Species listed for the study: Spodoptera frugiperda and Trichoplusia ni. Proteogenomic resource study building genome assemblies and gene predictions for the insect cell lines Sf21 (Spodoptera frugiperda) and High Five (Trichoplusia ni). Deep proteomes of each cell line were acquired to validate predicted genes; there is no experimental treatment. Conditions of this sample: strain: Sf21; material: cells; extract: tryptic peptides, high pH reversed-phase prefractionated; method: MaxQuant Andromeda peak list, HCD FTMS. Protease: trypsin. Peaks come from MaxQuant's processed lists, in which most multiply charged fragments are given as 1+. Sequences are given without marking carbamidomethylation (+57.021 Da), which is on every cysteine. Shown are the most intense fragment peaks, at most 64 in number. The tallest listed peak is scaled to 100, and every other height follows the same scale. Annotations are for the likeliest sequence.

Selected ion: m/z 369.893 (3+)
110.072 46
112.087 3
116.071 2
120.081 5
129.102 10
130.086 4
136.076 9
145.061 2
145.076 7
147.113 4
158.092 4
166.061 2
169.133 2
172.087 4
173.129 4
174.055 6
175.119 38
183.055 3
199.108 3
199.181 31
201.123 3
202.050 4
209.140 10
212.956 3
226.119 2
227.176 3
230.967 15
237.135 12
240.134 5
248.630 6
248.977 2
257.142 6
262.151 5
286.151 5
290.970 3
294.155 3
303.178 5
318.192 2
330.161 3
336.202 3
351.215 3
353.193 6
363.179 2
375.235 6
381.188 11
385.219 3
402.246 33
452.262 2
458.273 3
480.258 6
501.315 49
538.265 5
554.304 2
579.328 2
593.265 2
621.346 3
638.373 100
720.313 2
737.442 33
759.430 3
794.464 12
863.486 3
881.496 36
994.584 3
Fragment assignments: 638.373 y5+; 501.315 y4+; 110.072 imm. H; 175.119 y1+; 881.496 y8+; 402.246 y3+; 737.442 y6+; 199.181 a2+; 237.135 internal VH; 794.464 y7+; 381.188 internal SGVH; 209.140 internal VH-CO; 303.178 y2+; 286.151 y2-NH3+; 158.092 y1-NH3+; 173.129 internal IS-CO; 294.155 internal GVH; 863.486 y8-H2O+; 227.176 b2+; 994.584 y9+; 458.273 b9-H2O++; 336.202 internal VHV; 385.219 y3-NH3+; 112.087 imm. R-NH3; 201.123 internal IS; 621.346 y5-NH3+; 145.061 internal SG
Candidates:
  IISGVHVVQR (very strong, 99%)
Mods: none | Explained intensity: 74% | Specificity: one end was not made by the enzyme | Stretches of unproven order: none